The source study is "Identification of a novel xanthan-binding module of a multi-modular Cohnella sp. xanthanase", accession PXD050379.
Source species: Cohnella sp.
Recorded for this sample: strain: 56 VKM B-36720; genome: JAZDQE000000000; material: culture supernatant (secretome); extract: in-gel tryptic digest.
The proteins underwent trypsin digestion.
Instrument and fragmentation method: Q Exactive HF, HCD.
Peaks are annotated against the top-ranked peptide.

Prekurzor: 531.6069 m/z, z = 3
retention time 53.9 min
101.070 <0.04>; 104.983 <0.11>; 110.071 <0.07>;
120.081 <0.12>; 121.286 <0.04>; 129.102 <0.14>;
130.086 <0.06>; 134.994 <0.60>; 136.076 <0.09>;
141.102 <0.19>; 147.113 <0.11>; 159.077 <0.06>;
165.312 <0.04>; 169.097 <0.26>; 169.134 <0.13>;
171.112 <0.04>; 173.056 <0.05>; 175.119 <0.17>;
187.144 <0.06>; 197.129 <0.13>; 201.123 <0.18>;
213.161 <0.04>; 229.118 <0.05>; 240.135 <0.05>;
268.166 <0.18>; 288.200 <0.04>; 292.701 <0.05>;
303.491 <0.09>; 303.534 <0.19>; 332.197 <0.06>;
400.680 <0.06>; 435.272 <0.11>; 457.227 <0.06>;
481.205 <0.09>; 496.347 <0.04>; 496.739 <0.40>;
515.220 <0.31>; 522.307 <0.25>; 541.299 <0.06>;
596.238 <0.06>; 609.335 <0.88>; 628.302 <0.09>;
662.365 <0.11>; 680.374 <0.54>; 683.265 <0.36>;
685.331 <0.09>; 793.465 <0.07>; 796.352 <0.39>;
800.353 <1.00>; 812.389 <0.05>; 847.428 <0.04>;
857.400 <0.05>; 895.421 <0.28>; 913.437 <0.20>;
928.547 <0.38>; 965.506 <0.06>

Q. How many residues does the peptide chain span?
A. 14 residues long.

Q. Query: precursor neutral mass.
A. (m/z − 1.00728) × 3 = 1591.799 Da.

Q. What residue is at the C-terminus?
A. R (arginine).

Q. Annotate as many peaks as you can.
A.
175.119 y1
288.200 y2
435.272 y3
522.307 y4
609.335 y5
680.374 y6
793.465 y7
965.506 y9
515.220 b4
628.302 b5
685.331 b6
800.353 b7
400.680 b7²⁺
913.437 b8
457.227 b8²⁺
662.365 y6-H2O
895.421 b8-H2O
159.077 internal AS
171.112 internal IG
173.056 internal GD
201.123 internal DL-CO
229.118 internal DL
120.081 imm. F

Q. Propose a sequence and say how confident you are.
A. NRDEIGDLASSFIR, confident, 99%

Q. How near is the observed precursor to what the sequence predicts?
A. Against the calculated m/z of 531.6058, the error is +2.2 ppm.